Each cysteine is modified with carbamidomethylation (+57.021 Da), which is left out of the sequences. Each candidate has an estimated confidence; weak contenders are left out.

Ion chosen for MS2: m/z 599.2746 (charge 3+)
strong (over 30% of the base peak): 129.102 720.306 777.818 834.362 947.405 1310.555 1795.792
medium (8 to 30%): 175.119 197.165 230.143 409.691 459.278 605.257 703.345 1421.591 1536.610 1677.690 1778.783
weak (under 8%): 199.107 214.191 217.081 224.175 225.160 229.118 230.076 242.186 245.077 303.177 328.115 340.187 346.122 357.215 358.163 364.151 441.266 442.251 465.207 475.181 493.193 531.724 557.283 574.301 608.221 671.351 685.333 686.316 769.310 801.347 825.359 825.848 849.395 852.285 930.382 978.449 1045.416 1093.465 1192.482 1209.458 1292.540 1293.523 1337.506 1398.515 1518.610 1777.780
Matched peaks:
y1	175.119
y3	459.278
y3++	230.143
y4	574.301
y5	703.345
y6++	409.691
y7	947.405
y8++	531.724
y9++	605.257
y10	1310.555
y11++	720.306
y12++	777.818
y13++	834.362
b2	242.186
b3	357.215
b7	849.395
b8	978.449
b9	1093.465
y3-H2O	441.266
y3-NH3	442.251
y4-NH3	557.283
y5-H2O	685.333
y5-NH3	686.316
y6-NH3	801.347
y7-NH3	930.382
y7-H2O++	465.207
y8-NH3	1045.416
y9-NH3	1192.482
y10-H2O	1292.540
y10-NH3	1293.523
y11-H2O	1421.591
y12-H2O	1536.610
y12-NH3++	769.310
y13-H2O++	825.359
y13-NH3++	825.848
b2-H2O	224.175
b2-NH3	225.160
b3-NH3	340.187
a2	214.191
int. DE-CO	217.081
int. ID	229.118
int. DE	245.077
int. DET-H2O	328.115
int. DET	346.122
int. IDE	358.163
int. TFD	364.151
int. DETF	493.193
Peptide call: KIDETFDEDEDQRR
Probability: 99%
Mods: none; Calculated mass: 1794.8020 Da; Error: -0.0 ppm; Backbone bonds with an ion: 12 of 13; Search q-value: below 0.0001; Protein match: CUE domain-containing protein (SMACR_06723, A0A8S8ZTC6); Taxon: Sordaria macrospora; Precursor neutral mass: 1794.802 Da; Residues the ladder does not order: Q12-R13

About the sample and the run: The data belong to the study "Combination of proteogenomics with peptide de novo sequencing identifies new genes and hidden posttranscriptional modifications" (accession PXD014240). Taxonomy: Sordaria macrospora. Conditions of this sample: strain: R19027 (wild type); genotype: wild type; genome: PRJNA391581; material: mycelium; time: 7 days; medium: BMM liquid medium; method: trypsin digestion, pH 8. The protease used was trypsin.